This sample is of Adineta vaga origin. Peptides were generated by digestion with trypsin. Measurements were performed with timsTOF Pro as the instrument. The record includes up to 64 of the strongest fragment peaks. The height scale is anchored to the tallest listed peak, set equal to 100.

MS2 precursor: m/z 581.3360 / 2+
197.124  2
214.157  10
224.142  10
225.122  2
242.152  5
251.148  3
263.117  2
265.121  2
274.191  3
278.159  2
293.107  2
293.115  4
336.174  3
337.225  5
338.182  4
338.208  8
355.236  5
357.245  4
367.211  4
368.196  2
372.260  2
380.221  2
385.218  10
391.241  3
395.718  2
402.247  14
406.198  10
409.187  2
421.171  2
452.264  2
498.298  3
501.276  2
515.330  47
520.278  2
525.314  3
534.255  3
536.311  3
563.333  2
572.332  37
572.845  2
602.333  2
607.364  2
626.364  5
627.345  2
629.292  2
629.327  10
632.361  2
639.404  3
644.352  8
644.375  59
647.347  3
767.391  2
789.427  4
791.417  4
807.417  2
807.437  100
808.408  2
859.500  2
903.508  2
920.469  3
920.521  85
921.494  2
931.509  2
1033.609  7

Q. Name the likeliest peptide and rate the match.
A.
1. QIIYEINLR (99%)

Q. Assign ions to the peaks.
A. a2+ at 214.157; b2-H2O+ at 224.142; b2-NH3+ at 225.122; b2+ at 242.152; internal-YE-CO at 265.121; internal-YE at 293.115; b3-H2O+ at 337.225; b3-NH3+ at 338.208; b3+ at 355.236; y3-NH3+ at 385.218; y3+ at 402.247; internal-IYE at 406.198; y4-NH3+ at 498.298; b4-NH3+ at 501.276; y4+ at 515.330; precursor-H2O++ at 572.332; y5-H2O+ at 626.364; y5-NH3+ at 627.345; b5-H2O+ at 629.327; y5+ at 644.375; b5+ at 647.347; y6-H2O+ at 789.427; y6+ at 807.437; y7-NH3+ at 903.508; y7+ at 920.521; y8+ at 1033.609

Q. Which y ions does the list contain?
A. y3, y4, y5, y6, y7 and y8.

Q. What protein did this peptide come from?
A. Alpha-1,4 glucan phosphorylase (EDS130_LOCUS19911, A0A814AX13, Adineta ricciae), residues 407 to 415.

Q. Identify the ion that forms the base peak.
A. Ion: y6+. m/z: 807.437. Corresponds to the last 6 residues (YEINLR), charge 1+.

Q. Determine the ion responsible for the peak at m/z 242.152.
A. mz=242.152; ion=b2+; description=the first 2 residues (QI), charge 1+